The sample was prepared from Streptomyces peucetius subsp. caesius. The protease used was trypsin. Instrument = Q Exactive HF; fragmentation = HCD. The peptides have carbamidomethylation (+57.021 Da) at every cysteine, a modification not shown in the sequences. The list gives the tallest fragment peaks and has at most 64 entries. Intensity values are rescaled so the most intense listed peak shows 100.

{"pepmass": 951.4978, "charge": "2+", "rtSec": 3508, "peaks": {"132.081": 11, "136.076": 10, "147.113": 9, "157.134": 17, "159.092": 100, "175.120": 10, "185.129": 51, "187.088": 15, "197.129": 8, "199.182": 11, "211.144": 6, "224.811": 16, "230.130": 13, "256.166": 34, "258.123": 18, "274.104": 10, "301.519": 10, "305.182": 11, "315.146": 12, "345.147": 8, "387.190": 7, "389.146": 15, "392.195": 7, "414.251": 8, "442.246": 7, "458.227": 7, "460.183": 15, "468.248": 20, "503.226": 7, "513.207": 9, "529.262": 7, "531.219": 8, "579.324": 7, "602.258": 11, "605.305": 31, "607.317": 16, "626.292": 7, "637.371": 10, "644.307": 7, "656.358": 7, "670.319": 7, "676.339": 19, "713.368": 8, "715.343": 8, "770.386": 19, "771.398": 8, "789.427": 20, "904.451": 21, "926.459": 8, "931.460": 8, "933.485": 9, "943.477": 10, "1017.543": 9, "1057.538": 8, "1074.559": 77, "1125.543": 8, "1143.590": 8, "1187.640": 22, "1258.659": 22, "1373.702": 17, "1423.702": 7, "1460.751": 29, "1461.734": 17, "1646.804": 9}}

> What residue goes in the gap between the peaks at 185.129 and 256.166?
The distance between the peaks is 71.037, which fits the residue mass of alanine (A), 71.037.

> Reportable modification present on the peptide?
No, there is none to report.

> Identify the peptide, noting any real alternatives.
IAAWSDAIGLDLAHYGTK
P(correct): 99%
Other contenders: nothing close

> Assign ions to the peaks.
imm Y = 136.076; y1 = 147.113; a2 = 157.134; imm W = 159.092; b2 = 185.129; internal-AW-CO = 230.130; b3 = 256.166; internal-AW = 258.123; internal-SDA = 274.104; y3 = 305.182; internal-SDAI = 387.190; internal-WSD = 389.146; a4 = 414.251; b4 = 442.246; internal-AWSD = 460.183; y4 = 468.248; y10-NH3^2 = 529.262; y5 = 605.305; b6-H2O = 626.292; b6 = 644.307; y6 = 676.339; b7 = 715.343; y7 = 789.427; y8 = 904.451; y9 = 1017.543; y10-NH3 = 1057.538; y10 = 1074.559; y11 = 1187.640; y13 = 1373.702; y14 = 1460.751; y15 = 1646.804

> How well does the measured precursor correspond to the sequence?
The error is +6.7 ppm, given a calculated m/z of 951.4914.

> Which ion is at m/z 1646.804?
m/z 1646.804 is y15: the last 15 residues (WSDAIGLDLAHYGTK), charge 1+.